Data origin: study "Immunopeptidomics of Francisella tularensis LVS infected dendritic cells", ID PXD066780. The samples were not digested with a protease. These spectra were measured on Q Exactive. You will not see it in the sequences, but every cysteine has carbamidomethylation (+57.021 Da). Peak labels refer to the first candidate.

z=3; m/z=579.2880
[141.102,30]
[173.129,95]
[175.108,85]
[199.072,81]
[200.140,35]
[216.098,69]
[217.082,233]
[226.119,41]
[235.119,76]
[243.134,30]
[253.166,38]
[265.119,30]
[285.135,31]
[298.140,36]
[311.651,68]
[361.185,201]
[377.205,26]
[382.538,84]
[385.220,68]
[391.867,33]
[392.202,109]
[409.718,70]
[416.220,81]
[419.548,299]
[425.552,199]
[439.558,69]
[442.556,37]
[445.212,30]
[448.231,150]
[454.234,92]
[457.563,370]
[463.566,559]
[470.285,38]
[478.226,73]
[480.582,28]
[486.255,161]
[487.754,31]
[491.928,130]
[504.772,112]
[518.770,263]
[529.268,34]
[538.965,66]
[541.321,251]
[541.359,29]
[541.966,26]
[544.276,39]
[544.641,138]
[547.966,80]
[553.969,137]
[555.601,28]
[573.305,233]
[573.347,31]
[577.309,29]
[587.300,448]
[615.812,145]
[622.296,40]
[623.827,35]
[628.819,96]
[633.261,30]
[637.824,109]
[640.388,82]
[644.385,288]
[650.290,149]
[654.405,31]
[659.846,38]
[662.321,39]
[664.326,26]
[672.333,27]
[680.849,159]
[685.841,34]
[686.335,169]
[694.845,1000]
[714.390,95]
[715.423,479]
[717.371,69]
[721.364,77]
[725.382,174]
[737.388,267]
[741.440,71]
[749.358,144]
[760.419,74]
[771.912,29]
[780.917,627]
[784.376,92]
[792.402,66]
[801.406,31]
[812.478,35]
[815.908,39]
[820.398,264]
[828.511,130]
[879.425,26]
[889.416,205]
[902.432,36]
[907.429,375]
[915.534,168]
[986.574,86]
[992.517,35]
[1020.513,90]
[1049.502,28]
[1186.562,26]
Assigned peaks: [(385.220, "b3 +LRD"), (662.321, "b5 +NY"), (409.718, "b6++ +R"), (518.770, "b8++ +FA"), (587.300, "b9++ +H"), (637.824, "b10++ +T"), (694.845, "b11++ +N"), (815.908, "b13++ +IE"), (217.082, "y2-H2O"), (253.166, "b2-NH3"), (801.406, "b6-NH3"), (628.819, "b10-H2O++"), (685.841, "b11-H2O++"), (686.335, "b11-NH3++")]
Candidate: LRDNYRFAHTNIES
Chance of being right: 99%
Next best: none
Explained intensity: 22%
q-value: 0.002
From protein: Protein disulfide-isomerase A3 (Pdia3, P27773)
Residues: 178-191
Precursor neutral mass: 1734.842 Da